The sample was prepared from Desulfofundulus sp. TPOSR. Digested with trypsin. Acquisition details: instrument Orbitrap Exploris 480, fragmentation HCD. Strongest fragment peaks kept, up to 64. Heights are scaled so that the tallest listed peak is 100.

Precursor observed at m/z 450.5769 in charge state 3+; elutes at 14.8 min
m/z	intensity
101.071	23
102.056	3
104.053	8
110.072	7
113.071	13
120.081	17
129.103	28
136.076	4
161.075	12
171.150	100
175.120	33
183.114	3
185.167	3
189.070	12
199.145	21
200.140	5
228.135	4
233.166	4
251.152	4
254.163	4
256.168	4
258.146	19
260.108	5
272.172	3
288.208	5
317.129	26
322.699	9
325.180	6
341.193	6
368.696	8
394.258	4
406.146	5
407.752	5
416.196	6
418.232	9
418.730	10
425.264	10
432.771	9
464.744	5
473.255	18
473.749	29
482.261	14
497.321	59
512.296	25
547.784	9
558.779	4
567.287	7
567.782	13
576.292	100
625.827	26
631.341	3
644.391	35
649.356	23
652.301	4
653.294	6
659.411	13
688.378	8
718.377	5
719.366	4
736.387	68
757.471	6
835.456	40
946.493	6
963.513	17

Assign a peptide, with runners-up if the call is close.
VVGMQVSHSHIR (0.99)

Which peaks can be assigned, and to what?
576.292 y10^2
171.150 a2
736.387 y6
835.456 y7
175.120 y1
473.749 y8-17^2
625.827 y11^2
317.129 int GMQ
512.296 y4
101.071 imm. Q
649.356 y5
199.145 b2
473.255 y8-18^2
963.513 y8
482.261 y8^2
567.782 y10-17^2
189.070 int GM
161.075 int GM-28
425.264 y3
418.730 y7^2 iso1
547.784 y9^2
418.232 y7^2
368.696 y6^2
104.053 imm. M
567.287 y10-18^2
110.072 imm. H
325.180 y5^2
416.196 int VGMQ
946.493 y8-17
260.108 int MQ
288.208 y2
200.140 int QV-28
718.377 y6-18
256.168 b3
228.135 int QV
719.366 y6-17
251.152 int HI
631.341 y5-18

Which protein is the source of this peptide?
Large ribosomal subunit protein bL28 (rpmB, A0A1M6KG55, Desulfofundulus thermosubterraneus), residues 13 to 24.

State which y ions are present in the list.
y1, y2, y3, y4, y5, y6, y7, y8, y9, y10 and y11.

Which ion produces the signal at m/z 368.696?
m/z 368.696 is y6^2: the last 6 residues (SHSHIR), charge 2+.

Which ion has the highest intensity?
m/z 576.292 is labelled y10^2, which refers to the last 10 residues (GMQVSHSHIR), charge 2+.